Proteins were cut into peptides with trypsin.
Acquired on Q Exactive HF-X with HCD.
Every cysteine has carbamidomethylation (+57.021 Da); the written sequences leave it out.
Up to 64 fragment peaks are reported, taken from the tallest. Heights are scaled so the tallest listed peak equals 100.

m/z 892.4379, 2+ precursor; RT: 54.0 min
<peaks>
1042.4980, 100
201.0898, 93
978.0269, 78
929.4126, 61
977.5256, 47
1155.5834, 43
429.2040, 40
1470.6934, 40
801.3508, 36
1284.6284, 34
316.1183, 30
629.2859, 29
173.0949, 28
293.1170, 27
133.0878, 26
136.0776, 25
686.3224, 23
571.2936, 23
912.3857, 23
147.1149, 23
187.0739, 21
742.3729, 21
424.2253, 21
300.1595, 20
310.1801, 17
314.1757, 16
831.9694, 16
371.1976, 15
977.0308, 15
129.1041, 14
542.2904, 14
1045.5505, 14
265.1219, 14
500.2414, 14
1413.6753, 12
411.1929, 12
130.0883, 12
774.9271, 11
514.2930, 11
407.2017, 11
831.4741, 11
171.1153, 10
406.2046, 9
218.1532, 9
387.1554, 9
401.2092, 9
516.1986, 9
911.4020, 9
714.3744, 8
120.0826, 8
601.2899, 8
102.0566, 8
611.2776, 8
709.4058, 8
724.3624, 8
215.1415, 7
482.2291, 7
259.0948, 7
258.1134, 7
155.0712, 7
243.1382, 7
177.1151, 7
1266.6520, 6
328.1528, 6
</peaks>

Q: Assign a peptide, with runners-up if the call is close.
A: AEIGEEIIQDDFNYK (0.99)

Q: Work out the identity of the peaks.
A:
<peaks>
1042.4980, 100 y8
201.0898, 93 b2
978.0269, 78 n/a
929.4126, 61 y7
977.5256, 47 n/a
1155.5834, 43 y9
429.2040, 40 internal EIGE
1470.6934, 40 y12
801.3508, 36 y6
1284.6284, 34 y10
316.1183, 30 internal GEE
629.2859, 29 b6
173.0949, 28 a2
293.1170, 27 n/a
133.0878, 26 n/a
136.0776, 25 immonium Y
686.3224, 23 y5
571.2936, 23 y4
912.3857, 23 y7-17
147.1149, 23 y1
187.0739, 21 internal GE
742.3729, 21 b7
424.2253, 21 y3
300.1595, 20 internal EIG
310.1801, 17 y2
314.1757, 16 b3
831.9694, 16 n/a
371.1976, 15 b4
977.0308, 15 n/a
129.1041, 14 y1-18
542.2904, 14 n/a
1045.5505, 14 n/a
265.1219, 14 n/a
500.2414, 14 b5
1413.6753, 12 y11
411.1929, 12 n/a
130.0883, 12 y1-17
774.9271, 11 n/a
514.2930, 11 n/a
407.2017, 11 y3-17
831.4741, 11 n/a
171.1153, 10 internal IG
406.2046, 9 n/a
218.1532, 9 n/a
387.1554, 9 n/a
401.2092, 9 n/a
516.1986, 9 n/a
911.4020, 9 y7-18
714.3744, 8 a7
120.0826, 8 immonium F
601.2899, 8 a6
102.0566, 8 immonium E
611.2776, 8 b6-18
709.4058, 8 n/a
724.3624, 8 b7-18
215.1415, 7 internal EI-28
482.2291, 7 b5-18
259.0948, 7 internal EE
258.1134, 7 n/a
155.0712, 7 n/a
243.1382, 7 internal EI
177.1151, 7 n/a
1266.6520, 6 n/a
328.1528, 6 n/a
</peaks>

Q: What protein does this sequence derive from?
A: DUF4352 domain-containing protein (CKN69_01020, A0A5F0MHQ3, Carnobacterium divergens), residues 34 to 48.

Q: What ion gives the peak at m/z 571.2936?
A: Peak at m/z 571.2936, assigned y4: the last 4 residues (FNYK), charge 1+.

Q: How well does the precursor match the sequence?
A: The error is +16.8 ppm relative to the theoretical m/z of 892.4229.